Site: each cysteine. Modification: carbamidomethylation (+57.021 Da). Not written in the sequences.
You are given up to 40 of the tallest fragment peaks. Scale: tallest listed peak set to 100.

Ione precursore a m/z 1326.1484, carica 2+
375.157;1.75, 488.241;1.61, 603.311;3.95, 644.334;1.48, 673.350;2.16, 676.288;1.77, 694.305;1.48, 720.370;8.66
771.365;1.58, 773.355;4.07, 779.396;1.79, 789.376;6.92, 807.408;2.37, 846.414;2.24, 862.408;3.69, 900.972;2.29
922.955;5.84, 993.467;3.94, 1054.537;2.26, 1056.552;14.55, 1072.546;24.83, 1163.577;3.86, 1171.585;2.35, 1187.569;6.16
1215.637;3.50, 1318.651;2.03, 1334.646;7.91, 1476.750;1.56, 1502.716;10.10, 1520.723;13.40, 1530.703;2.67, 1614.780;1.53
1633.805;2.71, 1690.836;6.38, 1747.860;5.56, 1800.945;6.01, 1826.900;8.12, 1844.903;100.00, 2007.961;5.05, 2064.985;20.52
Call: LTGTDVGYPGGLWFDPLGW(+15.99)GSGSPAK [possible] or LTGTDVGYPGGLWFDP(+15.99)LGWGSGSPAK [unlikely]
The site of the modification is ambiguous.
Annotated peaks for the leading candidate: 603.311: y7, 862.408: y9, 1072.546: y11, 1187.569: y12, 1334.646: y13, 1520.723: y14, 1633.805: y15, 1690.836: y16, 1747.860: y17, 1844.903: y18, 922.955: y18 2+, 2007.961: y19, 2064.985: y20, 488.241: b5, 644.334: b7, 1054.537: y11-H2O, 1502.716: y14-H2O, 1826.900: y18-H2O, 789.376: b8-H2O

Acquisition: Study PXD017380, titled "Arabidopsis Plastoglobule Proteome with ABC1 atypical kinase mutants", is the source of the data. The biological material was derived from Arabidopsis thaliana. Recorded for this sample: strain: Col-0; time: 2.5 weeks growth; medium: soil, 16 hour photoperiod. Proteins were proteolysed with trypsin. Instrument for these spectra: Q Exactive.